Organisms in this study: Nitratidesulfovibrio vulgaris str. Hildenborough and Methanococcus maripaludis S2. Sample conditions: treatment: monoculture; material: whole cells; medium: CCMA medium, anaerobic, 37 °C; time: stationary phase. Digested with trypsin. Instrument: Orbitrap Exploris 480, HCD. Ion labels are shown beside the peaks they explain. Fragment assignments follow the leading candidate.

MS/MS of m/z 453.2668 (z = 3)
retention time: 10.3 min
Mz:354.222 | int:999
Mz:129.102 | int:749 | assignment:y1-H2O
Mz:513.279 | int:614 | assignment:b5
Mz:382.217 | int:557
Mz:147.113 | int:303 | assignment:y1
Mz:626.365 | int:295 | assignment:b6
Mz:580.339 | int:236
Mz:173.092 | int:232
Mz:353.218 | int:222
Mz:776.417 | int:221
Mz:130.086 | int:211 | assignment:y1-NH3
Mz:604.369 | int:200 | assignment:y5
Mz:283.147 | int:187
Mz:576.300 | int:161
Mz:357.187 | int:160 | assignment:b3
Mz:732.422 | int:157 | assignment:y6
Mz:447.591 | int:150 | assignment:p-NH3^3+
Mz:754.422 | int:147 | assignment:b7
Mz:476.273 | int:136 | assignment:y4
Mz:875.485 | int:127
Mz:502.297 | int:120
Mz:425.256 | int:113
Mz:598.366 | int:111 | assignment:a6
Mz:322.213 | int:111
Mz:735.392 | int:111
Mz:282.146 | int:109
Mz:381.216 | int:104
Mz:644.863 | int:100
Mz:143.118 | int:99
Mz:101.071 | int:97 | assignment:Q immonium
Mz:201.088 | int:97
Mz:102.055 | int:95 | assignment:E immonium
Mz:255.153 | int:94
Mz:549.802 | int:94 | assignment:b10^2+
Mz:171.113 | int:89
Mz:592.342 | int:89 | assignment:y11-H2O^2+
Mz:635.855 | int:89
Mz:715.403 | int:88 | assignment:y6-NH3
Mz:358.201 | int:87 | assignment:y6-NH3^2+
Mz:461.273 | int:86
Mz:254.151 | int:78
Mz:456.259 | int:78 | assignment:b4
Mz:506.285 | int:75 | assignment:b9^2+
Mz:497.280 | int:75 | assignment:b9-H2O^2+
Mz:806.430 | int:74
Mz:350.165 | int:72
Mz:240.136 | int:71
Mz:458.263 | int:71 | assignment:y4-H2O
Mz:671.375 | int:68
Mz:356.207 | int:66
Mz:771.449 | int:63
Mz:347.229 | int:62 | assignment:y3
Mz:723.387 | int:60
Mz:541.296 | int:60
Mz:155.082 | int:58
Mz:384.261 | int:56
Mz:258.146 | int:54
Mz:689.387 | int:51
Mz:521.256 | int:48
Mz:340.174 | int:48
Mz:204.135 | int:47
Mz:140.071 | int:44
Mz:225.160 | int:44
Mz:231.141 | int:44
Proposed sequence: RAEVGLQKESLK (99%)
PTMs: none
Molecular formula: C58H104N18O19
Theoretical neutral mass: 1356.7725 Da
Error: +4.5 ppm
Share of listed intensity explained: 44%
Cleavages seen: 9 of 11
Protein's organism: Methanococcus maripaludis
Neutral mass: 1356.779 Da
Stretches of unproven order: R1-E3